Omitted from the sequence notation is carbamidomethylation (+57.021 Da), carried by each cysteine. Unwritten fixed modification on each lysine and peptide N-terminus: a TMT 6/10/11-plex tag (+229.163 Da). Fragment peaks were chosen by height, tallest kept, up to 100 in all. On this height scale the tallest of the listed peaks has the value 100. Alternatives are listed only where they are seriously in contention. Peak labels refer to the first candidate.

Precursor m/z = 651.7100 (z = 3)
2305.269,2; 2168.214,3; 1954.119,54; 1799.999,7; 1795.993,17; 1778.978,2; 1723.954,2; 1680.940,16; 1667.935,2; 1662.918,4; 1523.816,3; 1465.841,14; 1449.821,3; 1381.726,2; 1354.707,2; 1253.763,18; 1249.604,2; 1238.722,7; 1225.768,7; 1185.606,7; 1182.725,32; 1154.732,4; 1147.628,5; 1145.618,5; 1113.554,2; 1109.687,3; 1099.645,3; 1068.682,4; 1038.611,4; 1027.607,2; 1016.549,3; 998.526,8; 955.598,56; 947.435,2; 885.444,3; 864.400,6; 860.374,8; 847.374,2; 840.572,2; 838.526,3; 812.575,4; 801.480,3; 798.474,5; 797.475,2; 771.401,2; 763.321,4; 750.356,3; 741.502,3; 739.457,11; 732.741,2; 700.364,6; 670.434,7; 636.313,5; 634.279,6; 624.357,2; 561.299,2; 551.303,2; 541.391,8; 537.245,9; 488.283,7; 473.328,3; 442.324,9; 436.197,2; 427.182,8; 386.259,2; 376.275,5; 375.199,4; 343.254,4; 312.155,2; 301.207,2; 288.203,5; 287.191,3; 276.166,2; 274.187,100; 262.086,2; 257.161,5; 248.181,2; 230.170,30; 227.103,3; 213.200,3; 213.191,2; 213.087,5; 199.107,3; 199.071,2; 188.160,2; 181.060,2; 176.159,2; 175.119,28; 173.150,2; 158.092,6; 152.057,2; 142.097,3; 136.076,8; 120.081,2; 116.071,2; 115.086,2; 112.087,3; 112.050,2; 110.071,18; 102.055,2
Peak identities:
112.087: immonium R-NH3
158.092: y1-NH3
175.119: y1
213.087: int PD
230.170: intact tag
257.161: y2-NH3
274.187: y2
287.191: b1
312.155: int PDV
427.182: int PDVD
488.283: y4
700.364: y6
741.502: b3
771.401: y7
812.575: a4
840.572: b4
885.444: y8
955.598: b5
998.526: y9
1068.682: b6
1113.554: y10
1154.732: a7
1182.725: b7
1225.768: a8
1253.763: b8
1465.841: b10
1662.918: b12-NH3
Putative peptide: GPKVDINAPDVDVR
Probability correct: 99%
Mods: only the fixed ones; Monoisotopic mass: 1952.1097 Da; Explained intensity: 51%; Cleavages seen: 10 of 13; From protein: Neuroblast differentiation-associated protein AHNAK (AHNAK, Q09666); Location: 3911-3924; Protein's organism: Homo sapiens; Neutral mass: 1952.108 Da; Order not shown by the fragments: P2-K3, P9-D10, V11-D12

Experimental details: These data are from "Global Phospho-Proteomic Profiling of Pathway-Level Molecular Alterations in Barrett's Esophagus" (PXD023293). organism=Homo sapiens. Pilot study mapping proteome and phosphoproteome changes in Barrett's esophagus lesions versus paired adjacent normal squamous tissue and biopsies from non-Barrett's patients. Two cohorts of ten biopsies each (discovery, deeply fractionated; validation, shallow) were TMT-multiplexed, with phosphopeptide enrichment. The sample: material: esophageal biopsy; multiplexed: Barrett's esophagus, paired adjacent normal and non-Barrett's control biopsies. The digesting enzyme was trypsin. The instrument in this experiment was Q Exactive HF-X. Fragments with a clear isotope pattern were recalculated as singly charged ions.